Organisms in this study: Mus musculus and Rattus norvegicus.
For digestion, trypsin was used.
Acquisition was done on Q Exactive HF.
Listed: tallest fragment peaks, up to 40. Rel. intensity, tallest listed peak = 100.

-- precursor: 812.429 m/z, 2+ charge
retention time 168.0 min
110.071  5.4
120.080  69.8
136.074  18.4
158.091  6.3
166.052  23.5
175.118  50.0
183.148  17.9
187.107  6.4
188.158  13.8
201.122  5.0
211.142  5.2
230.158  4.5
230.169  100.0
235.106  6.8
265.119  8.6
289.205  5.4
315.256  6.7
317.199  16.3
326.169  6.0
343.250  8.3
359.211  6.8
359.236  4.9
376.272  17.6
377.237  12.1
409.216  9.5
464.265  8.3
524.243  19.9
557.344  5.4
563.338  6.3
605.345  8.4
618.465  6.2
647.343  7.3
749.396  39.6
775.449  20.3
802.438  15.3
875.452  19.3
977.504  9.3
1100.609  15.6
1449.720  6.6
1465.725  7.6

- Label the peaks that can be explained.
  120.08  immonium F
158.09  y(1)-NH3
175.12  y(1)
230.17  cleaved tag
289.21  a(1)
317.20  b(1)
326.17  internal VEP
464.27  b(2)
563.34  b(3)
647.34  y(5)
749.40  b(5)
875.45  y(7)
977.50  b(7)
1449.72  b(11)

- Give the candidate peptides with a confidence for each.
  [TMT6plex]-SFVADVEPIFDR
Match confidence: very high, 99%

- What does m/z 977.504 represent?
  m/z 977.504 is labelled b(7), which refers to the first 7 residues (SFVADVE), charge 1+.

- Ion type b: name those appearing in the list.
  b1, b2, b3, b5, b7 and b11.

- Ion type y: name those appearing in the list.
  y1, y5 and y7.

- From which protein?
  Prolyl hydroxylase EGLN3 (Egln3, Q91UZ4, Mus musculus), residues 173 to 184 (shared; other genes: 1).